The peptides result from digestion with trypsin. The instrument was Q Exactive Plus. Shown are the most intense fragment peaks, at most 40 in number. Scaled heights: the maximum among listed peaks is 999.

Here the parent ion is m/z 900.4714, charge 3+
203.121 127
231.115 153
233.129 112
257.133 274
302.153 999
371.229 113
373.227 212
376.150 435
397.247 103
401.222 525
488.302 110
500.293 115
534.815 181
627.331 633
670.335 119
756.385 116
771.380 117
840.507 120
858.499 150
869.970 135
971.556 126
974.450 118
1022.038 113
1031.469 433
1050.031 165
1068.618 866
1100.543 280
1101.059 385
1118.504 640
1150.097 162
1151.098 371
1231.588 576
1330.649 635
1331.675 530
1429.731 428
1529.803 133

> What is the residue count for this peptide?
Its length is 26 residues.

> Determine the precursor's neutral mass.
Using (m/z − 1.00728) × 3, the mass is 2698.392 Da.

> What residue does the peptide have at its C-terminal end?
Arginine (R)

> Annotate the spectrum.
627.331 -> y5; 756.385 -> y6; 974.450 -> y8; 1031.469 -> y9; 1118.504 -> y10; 1231.588 -> y11; 1330.649 -> y12; 1429.731 -> y13; 869.970 -> y16++; 1050.031 -> y20++; 1100.543 -> y21++; 1150.097 -> y22++; 302.153 -> b3; 401.222 -> b4; 500.293 -> b5; 257.133 -> y4-NH3++; 373.227 -> a4; 203.121 -> internal MV-CO; 231.115 -> internal MV; 397.247 -> internal SPIV

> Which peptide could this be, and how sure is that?
GLMVVTGSESPIVVVLSGSMEPAFHR
P(correct): 0.99
Also possible: none

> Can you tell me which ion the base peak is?
The ion at m/z 302.153 is b3, corresponding to the first 3 residues (GLM), charge 1+.

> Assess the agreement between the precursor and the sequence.
The theoretical value, m/z 900.4680, yields a relative error of +3.7 ppm.

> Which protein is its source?
Signal peptidase complex catalytic subunit SEC11 (NEZAVI_LOCUS11847, A0A9P0HJE4), residues 37 to 62.

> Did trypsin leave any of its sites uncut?
No site was missed.